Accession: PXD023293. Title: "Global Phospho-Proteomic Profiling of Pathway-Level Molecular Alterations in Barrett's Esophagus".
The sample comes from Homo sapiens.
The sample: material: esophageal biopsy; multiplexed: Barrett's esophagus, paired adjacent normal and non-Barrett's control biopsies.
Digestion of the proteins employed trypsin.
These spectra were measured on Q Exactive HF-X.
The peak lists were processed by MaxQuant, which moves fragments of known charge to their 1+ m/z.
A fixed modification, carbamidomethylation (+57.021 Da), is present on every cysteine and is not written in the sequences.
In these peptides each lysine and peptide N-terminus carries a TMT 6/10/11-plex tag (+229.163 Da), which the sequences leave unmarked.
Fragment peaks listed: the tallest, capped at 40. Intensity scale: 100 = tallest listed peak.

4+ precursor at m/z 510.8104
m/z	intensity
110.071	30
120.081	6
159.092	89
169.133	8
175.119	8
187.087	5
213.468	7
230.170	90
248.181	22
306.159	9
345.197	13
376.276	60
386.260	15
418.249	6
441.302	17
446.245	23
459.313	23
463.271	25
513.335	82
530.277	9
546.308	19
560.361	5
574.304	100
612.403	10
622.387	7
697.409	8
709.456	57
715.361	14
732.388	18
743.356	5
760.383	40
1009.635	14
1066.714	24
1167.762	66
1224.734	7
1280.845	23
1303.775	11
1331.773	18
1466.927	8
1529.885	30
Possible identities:
1. DTQWITKPVHK [0.99]
Modified residues: only the fixed ones
Calculated mass: 2039.2136 Da
Precursor mass error: -0.6 ppm
Cleavages seen: 10 of 10
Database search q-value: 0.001
Protein match: Large ribosomal subunit protein eL15 (RPL15, P61313)
Precursor neutral mass: 2039.212 Da
Cleavage: one end was not made by the enzyme
Fragment ions:
- 110.071: imm H
- 159.092: imm W
- 230.170: cleaved tag
- 345.197: b1
- 376.276: y1
- 418.249: a2
- 441.302: TK-H2O internal
- 446.245: b2
- 459.313: TK internal
- 513.335: y2
- 546.308: a3
- 574.304: b3
- 612.403: y3
- 709.456: y4
- 732.388: a4
- 743.356: b4-NH3
- 760.383: b4
- 1066.714: y5
- 1167.762: y6
- 1280.845: y7
- 1303.775: a7
- 1331.773: b7
- 1466.927: y8